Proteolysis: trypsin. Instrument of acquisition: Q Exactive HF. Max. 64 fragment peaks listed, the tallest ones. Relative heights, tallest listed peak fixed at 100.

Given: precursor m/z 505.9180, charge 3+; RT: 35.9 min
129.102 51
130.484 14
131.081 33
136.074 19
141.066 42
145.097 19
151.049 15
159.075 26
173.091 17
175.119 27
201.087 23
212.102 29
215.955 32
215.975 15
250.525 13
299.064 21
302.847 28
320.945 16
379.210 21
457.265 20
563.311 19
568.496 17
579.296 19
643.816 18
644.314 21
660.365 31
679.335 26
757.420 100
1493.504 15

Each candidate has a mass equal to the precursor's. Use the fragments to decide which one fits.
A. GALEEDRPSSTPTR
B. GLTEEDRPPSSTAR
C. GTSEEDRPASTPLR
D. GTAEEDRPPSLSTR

The answer is D. b and y ions that find a matching peak: 1 for A, 1 for B, 3 for C and 10 for D.

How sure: 99%
Fragment assignments: a(2)+ at 131.081, b(2)-H2O+ at 141.066, internal-TA-CO at 145.097, b(2)+ at 159.075, internal-TA at 173.091, y(1)+ at 175.119, internal-AE at 201.087, b(3)-H2O+ at 212.102, y(7)++ at 379.210, y(8)++ at 457.265, y(5)+ at 563.311, y(10)++ at 579.296, y(11)++ at 643.816, y(11)++ isotope at 644.314, y(6)+ at 660.365, y(12)++ at 679.335, y(7)+ at 757.420